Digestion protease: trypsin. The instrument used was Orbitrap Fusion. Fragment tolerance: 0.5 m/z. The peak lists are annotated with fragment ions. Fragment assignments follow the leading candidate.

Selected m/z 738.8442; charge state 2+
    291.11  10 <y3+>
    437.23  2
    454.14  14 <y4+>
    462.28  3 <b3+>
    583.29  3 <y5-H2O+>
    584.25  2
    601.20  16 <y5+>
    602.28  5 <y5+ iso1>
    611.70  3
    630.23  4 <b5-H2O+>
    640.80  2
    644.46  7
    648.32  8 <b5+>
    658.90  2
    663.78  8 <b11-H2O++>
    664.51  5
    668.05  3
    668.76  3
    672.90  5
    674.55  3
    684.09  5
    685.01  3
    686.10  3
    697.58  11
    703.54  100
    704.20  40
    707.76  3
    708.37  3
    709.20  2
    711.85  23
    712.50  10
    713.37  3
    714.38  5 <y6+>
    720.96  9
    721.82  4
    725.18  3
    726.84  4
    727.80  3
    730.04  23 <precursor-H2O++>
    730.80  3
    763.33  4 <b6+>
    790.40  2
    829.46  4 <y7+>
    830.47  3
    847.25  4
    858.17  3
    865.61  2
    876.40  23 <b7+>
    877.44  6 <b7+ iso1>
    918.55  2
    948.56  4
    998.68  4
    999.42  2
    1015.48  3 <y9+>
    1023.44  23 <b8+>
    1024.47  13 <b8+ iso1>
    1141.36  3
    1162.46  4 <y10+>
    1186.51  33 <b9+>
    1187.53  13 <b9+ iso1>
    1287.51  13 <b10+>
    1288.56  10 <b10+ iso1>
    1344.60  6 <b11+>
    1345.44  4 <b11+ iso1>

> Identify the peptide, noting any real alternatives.
KWFGEDIFYTGN
Certainty: 99%

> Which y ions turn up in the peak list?
y3, y4, y5, y6, y7, y9 and y10.

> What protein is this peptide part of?
Amino acid ABC transporter substrate-binding protein (B2M23_01920, A0AAC9QRM3), residues 260 to 271; the same sequence is also encoded elsewhere (other genes: 2).

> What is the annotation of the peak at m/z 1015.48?
The ion y9+ accounts for m/z 1015.48: the last 9 residues (GEDIFYTGN), charge 1+.

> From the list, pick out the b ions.
b3, b5, b6, b7, b8, b9, b10 and b11.